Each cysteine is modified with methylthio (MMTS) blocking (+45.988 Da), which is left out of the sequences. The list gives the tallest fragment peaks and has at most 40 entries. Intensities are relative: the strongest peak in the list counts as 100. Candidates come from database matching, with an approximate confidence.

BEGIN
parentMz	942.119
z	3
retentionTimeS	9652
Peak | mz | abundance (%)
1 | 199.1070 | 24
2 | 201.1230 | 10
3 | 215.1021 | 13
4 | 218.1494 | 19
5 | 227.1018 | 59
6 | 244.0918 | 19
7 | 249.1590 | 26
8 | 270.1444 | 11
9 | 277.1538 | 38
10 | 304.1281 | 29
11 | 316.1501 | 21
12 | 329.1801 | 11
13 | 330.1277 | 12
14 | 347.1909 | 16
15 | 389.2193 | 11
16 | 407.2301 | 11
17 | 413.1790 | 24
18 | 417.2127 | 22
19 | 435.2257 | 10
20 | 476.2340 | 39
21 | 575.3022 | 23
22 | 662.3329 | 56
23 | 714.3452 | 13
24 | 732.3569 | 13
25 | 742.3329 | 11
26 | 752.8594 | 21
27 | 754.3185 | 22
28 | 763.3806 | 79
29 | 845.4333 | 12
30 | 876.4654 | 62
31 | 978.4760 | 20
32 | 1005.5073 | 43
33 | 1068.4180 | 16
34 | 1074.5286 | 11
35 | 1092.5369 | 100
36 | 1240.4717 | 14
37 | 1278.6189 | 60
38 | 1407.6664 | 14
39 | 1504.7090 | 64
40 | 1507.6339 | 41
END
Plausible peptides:
* FSSILDSIDVDQPEWSELTSVEEAK	0.99
Chemical formula: C124H190N28O47
Theoretical neutral mass: 2823.3338 Da
Explained intensity: 82%
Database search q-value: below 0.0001
Protein: Carbamoyl phosphate synthase arginine-specific large chain (CPA2, P03965)
Location: 697-721
Taxon: Saccharomyces cerevisiae
Observed mass: 2823.335 Da
Order taken from the database: F1-I4, L5-D9, V10-Q12, A24-K25
Matched peaks: 199.1070 -> int. PE-CO, 201.1230 -> y2-NH3, 215.1021 -> int. DV, 218.1494 -> y2, 227.1018 -> int. PE, 244.0918 -> int. DQ, 304.1281 -> b3-H2O, 316.1501 -> int. LDS, 329.1801 -> y3-H2O, 330.1277 -> int. DVD, 347.1909 -> y3, 407.2301 -> a4, 413.1790 -> int. PEW, 417.2127 -> b4-H2O, 435.2257 -> b4, 476.2340 -> y4, 575.3022 -> y5, 662.3329 -> y6, 732.3569 -> b7-H2O, 752.8594 -> y13^2, 763.3806 -> y7, 845.4333 -> b8-H2O, 876.4654 -> y8, 978.4760 -> b9, 1005.5073 -> y9, 1074.5286 -> y10-H2O, 1092.5369 -> y10, 1278.6189 -> y11, 1407.6664 -> y12, 1504.7090 -> y13

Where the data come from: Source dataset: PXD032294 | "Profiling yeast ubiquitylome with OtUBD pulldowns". Derived from Saccharomyces cerevisiae. The sample: material: whole cell lysate, affinity pulldown eluate; medium: YPD; time: mid-exponential phase. The peptides come from proteins digested with trypsin. The peptides were measured on Q Exactive.